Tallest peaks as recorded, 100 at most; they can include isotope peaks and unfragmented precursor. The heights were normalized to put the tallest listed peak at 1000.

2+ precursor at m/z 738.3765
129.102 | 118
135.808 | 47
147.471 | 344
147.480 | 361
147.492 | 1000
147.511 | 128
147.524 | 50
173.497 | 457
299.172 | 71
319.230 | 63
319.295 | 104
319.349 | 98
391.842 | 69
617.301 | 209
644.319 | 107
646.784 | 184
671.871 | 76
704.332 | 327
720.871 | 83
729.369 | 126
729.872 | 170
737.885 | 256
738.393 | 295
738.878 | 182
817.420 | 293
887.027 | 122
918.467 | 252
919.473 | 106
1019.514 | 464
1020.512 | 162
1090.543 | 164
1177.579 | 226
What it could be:
#1 LGQSATTLSGGEAQR | 0.99
Calculated mass: 1474.7376 Da | Precursor error: +0.6 ppm | Explained intensity: 40% | Measured neutral mass: 1474.738 Da | Stretches of unproven order: L1-Q3, G10-R15
Labelled peaks: 299.172 [b(3)], 617.301 [y(6)], 644.319 [y(13)-H2O^2], 704.332 [y(7)], 729.369 [p-H2O^2], 729.872 [p-NH3^2], 817.420 [y(8)], 918.467 [y(9)], 919.473 [y(9)+i], 1019.514 [y(10)], 1020.512 [y(10)+i], 1090.543 [y(11)], 1177.579 [y(12)]

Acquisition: The digest was prepared with trypsin. Method used for fragmentation: HCD.